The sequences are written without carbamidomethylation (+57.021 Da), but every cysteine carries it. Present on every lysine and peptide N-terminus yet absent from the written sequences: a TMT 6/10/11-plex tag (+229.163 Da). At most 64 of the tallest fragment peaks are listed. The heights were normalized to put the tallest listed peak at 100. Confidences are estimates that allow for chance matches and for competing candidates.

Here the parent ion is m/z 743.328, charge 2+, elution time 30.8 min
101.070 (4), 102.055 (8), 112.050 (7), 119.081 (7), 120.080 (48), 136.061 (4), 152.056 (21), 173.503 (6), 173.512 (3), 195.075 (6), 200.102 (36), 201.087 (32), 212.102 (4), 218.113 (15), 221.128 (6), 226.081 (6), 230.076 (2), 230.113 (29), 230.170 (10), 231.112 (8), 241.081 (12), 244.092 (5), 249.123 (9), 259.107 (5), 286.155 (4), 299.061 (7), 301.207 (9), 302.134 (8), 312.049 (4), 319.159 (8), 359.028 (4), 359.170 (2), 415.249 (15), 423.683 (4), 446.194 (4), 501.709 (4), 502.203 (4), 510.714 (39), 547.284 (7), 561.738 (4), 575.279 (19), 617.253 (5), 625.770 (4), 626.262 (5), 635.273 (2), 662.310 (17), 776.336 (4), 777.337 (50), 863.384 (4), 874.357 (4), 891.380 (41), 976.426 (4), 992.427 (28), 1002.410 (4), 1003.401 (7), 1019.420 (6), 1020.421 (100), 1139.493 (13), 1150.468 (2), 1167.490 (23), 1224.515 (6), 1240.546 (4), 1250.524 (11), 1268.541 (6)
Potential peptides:
1. ANCSDNEFTQA [99%]
Mods: only the fixed ones; Chemical formula: C57[13C]4H93N16[15N]O24S; Theoretical neutral mass: 1484.6405 Da; Intensity explained: 76%; Backbone bonds with an ion: 9 of 10; Protein: MICOS complex subunit MIC60 (IMMT, Q16891); Protein positions: 601-611; Termini: one end was not made by the enzyme
Ions assigned:
- Imm-Q, 101.070
- Imm-E, 102.055
- Imm-F, 120.080
- y(2)-H2O, 200.102
- y(2)-NH3, 201.087
- int. TQ-H2O, 212.102
- y(2), 218.113
- int. FT-CO, 221.128
- int. NE-H2O, 226.081
- int. DN, 230.076
- int. TQ, 230.113
- whole tag, 230.170
- int. FT-H2O, 231.112
- int. NE, 244.092
- int. FT, 249.123
- b(1), 301.207
- y(3)-NH3, 302.134
- y(3), 319.159
- b(2), 415.249
- a(3), 547.284
- b(3), 575.279
- b(4), 662.310
- b(5), 777.337
- a(6), 863.384
- b(6)-NH3, 874.357
- b(6), 891.380
- a(7), 992.427
- b(7)-H2O, 1002.410
- b(7)-NH3, 1003.401
- b(7), 1020.421
- a(8), 1139.493
- b(8)-NH3, 1150.468
- b(8), 1167.490
- a(9), 1240.546
- b(9)-H2O, 1250.524
- b(9), 1268.541

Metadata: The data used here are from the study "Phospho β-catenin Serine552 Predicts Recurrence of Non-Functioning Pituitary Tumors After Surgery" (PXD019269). The biological material was derived from Homo sapiens. The digestion used trypsin. Precursors were fragmented using HCD; instrument: LTQ Orbitrap.